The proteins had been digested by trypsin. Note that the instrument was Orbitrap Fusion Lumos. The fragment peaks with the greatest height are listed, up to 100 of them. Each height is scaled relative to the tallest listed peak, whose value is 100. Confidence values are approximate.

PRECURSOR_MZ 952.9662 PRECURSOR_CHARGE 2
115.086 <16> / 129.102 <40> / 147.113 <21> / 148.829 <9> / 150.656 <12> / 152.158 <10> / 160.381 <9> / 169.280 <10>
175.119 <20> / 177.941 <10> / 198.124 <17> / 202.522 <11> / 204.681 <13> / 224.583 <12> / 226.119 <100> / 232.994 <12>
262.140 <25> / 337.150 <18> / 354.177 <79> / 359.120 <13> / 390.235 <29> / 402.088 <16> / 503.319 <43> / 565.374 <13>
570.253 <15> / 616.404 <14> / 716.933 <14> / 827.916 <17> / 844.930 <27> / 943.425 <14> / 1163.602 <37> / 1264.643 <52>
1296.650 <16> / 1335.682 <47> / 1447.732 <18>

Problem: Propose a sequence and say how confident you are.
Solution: DTPQQATATDMEILKDK (confidence 99%)

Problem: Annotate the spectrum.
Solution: y1 147.11, y2 262.14, y3 390.24, y4 503.32, y5 616.40, y10 1163.60, y11 1264.64, y12 1335.68, y15++ 844.93, b5 570.25, y1-H2O 129.10, internal PQQ 354.18

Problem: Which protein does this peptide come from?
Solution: YfhO family protein (CTM58_01005, A0A2M8TS86), residues 562 to 578 (other genes whose proteins hold it: 12).